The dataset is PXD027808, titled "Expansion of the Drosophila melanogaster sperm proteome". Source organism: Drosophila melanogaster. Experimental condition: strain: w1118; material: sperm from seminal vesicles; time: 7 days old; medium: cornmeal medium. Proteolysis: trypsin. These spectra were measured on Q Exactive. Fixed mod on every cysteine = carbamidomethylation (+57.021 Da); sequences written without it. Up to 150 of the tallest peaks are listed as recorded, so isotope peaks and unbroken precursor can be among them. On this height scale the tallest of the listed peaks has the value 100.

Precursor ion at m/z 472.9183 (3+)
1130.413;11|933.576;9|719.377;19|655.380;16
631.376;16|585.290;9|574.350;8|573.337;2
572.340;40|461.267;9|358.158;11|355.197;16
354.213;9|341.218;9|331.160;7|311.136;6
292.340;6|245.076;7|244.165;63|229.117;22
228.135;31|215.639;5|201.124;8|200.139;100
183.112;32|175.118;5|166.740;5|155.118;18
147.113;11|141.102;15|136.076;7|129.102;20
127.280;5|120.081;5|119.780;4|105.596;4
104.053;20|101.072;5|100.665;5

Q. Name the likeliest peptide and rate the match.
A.
#1 NILDEIM(ox)SIQPK [99%]

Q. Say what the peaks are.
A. 101.07 [imm(Q)], 104.05 [imm(M)], 129.10 [y1-H2O], 147.11 [y1], 183.11 [SI-H2O internal], 200.14 [a2], 201.12 [SI internal], 228.14 [b2], 229.12 [LD internal], 244.17 [y2], 245.08 [DE internal], 341.22 [b3], 354.21 [y3-H2O], 355.20 [y3-NH3], 358.16 [LDE internal], 572.34 [y5], 585.29 [b5], 655.38 [y6-CH4SO], 719.38 [y6]

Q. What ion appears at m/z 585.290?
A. The peak at m/z 585.290 comes from b5, that is, the first 5 residues (NILDE), charge 1+.